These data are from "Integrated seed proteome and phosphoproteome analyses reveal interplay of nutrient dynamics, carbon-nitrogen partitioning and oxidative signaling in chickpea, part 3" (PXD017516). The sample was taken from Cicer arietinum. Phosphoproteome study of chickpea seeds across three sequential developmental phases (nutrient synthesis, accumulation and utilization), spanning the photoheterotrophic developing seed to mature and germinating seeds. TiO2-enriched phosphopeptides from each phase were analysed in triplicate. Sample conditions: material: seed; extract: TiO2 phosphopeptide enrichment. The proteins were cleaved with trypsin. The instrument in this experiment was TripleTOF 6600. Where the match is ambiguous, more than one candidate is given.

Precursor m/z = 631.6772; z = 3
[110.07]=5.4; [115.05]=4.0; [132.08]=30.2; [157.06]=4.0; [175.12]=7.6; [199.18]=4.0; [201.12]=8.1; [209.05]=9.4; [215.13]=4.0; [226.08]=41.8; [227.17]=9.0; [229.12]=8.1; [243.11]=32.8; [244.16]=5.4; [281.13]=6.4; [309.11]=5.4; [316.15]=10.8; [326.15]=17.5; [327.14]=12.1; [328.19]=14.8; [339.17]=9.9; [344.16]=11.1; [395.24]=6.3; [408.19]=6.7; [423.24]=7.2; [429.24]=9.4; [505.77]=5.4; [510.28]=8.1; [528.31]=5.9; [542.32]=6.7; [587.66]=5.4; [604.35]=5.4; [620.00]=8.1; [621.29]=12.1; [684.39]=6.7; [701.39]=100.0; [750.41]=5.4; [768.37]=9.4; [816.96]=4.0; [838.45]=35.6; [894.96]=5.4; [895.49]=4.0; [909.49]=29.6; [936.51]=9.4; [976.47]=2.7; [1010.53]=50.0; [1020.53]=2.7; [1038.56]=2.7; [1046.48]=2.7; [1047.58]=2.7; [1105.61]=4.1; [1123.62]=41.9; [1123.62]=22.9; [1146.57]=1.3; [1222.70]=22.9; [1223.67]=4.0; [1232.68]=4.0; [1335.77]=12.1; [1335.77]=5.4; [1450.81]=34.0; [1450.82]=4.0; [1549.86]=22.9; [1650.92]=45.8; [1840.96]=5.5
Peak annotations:
- 701.39: y_6
- 1010.53: y_9
- 1650.92: y_15
- 1123.62: y_10
- 226.08: b_2-NH3
- 838.45: y_7
- 1450.81: y_13
- 243.11: b_2
- 909.49: y_8
- 1549.86: y_14
- 1222.70: y_11
- 326.15: b_3-H2O
- 328.19: int(VDL)
- 344.16: b_3
- 316.15: int(TVD)
- 201.12: int(TV)
- 229.12: int(DL)
- 175.12: y_1
- 110.07: imm H
- 505.77: y_9²⁺
- 604.35: y_5
- 1335.77: y_12
- 1105.61: y_10-H2O
- 816.96: y_15-H2O²⁺
- 1038.56: b_10-NH3
ID: NQTVDLVLTAHPTQSIR [confident, 99%]
Mods: none
Chemical formula: C81H137N25O27
Monoisotopic mass: 1892.0116 Da
Bonds covered: 12 of 16
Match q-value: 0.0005
Observed mass: 1892.010 Da
Order taken from the database: N1-Q2, T13-I16